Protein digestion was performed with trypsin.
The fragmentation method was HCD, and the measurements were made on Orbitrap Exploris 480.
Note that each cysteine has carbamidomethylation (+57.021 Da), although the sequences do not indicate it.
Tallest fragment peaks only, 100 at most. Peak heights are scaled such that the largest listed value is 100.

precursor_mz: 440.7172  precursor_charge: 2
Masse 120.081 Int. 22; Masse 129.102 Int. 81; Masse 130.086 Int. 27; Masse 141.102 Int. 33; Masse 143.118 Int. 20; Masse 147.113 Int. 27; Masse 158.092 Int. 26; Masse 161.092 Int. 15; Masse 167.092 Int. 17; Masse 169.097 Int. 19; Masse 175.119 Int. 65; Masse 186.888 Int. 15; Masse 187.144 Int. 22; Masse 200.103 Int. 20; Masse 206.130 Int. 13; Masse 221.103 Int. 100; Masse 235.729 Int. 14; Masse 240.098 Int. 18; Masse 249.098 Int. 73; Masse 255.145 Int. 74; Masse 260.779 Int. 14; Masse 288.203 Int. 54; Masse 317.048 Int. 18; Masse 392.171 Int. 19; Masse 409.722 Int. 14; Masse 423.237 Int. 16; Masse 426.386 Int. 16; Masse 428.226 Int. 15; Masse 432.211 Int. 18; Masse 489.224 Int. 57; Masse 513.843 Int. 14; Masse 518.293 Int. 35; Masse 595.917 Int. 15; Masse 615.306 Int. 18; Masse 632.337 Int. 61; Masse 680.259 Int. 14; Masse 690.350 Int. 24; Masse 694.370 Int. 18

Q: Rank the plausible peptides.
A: (pyro)-QHNTEIR, probability 0.95

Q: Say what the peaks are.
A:
  158.092 y1-NH3
  175.119 y1
  221.103 a2
  249.098 b2
  288.203 y2
  518.293 y4
  615.306 y5-NH3
  632.337 y5

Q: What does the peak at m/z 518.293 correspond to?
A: That's y4 at m/z 518.293, in other words the last 4 residues (TEIR), charge 1+.

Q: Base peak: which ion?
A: m/z 221.103 is due to a2, that is, the first 2 residues (QH), charge 1+, minus CO.

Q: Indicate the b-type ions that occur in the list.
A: b2.